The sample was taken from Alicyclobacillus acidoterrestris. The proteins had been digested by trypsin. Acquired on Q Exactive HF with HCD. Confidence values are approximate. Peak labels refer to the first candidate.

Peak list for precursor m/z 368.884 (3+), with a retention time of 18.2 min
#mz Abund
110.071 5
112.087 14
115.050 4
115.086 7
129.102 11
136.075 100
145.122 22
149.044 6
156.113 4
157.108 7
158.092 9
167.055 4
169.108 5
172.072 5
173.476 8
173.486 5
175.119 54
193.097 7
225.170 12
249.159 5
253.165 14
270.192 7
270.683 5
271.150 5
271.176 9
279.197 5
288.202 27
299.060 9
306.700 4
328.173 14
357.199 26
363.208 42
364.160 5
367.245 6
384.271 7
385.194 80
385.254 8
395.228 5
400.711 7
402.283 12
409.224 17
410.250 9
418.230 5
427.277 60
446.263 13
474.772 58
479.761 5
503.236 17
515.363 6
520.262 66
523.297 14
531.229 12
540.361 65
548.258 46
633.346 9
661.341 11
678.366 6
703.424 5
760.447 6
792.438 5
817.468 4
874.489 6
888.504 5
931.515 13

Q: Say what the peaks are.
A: y_1 (175.119) | y_2 (288.202) | y_4 2+ (279.197) | y_8 2+ (446.263) | y_9 2+ (474.772) | b_3 (271.150) | b_4 (328.173) | b_5 (385.194) | b_6 (548.258) | b_7 (661.341) | b_8 2+ (409.224) | y_1-H2O (157.108) | y_1-NH3 (158.092) | y_2-H2O (270.192) | y_2-NH3 (271.176) | y_3-NH3 (427.277) | y_4-NH3 (540.361) | y_4-NH3 2+ (270.683) | y_5-NH3 (703.424) | y_6-NH3 (760.447) | y_7-NH3 (817.468) | y_8-NH3 (874.489) | y_9-NH3 (931.515) | b_6-NH3 (531.229) | b_8-NH3 2+ (400.711) | a_5 (357.199) | a_6 (520.262) | a_7 (633.346) | precursor-NH3 3+ (363.208) | int(GG) (115.050) | int(GGG) (172.072) | R-NH3 immonium (112.087) | Y immonium (136.075)

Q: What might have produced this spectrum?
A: RGGGGYIRIR (confidence 0.99)

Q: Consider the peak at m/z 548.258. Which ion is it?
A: The peak at m/z 548.258 is the ion b_6, which here means the first 6 residues (RGGGGY), charge 1+.

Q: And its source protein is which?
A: Transcriptional regulator CtsR (K1I37_01520, T0BZQ4), residues 63 to 72.